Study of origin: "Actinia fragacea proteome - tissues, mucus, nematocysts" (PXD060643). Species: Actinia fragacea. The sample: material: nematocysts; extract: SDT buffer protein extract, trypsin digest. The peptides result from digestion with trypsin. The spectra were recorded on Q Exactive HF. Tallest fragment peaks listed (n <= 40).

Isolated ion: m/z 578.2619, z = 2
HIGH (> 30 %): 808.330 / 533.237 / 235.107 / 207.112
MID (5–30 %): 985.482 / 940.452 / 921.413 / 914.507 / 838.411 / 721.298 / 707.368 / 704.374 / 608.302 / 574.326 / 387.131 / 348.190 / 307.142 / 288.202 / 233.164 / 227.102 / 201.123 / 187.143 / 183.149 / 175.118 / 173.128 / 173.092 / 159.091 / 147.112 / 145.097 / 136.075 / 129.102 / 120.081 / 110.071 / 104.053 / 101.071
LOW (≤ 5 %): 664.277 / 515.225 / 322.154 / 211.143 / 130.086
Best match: SFLSGMPEC[Carbamidomethyl]K (confident, 99%)
Formula: C49H78N12O16S2
Monoisotopic mass: 1154.5100 Da
Error: -0.7 ppm
Backbone bonds with an ion: 7 of 9
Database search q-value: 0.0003
Precursor neutral mass: 1154.509 Da
Marked peaks:
  104.053 imm. M
  120.081 imm. F
  129.102 y1-H2O
  130.086 y1-NH3
  147.112 y1
  173.128 internal-LS-CO
  201.123 internal-LS
  207.112 a2
  227.102 internal-PE
  235.107 b2
  307.142 y2
  348.190 b3
  387.131 internal-PEC[Carbamidomethyl]
  515.225 y4-H2O
  533.237 y4
  664.277 y5
  721.298 y6
  808.330 y7
  921.413 y8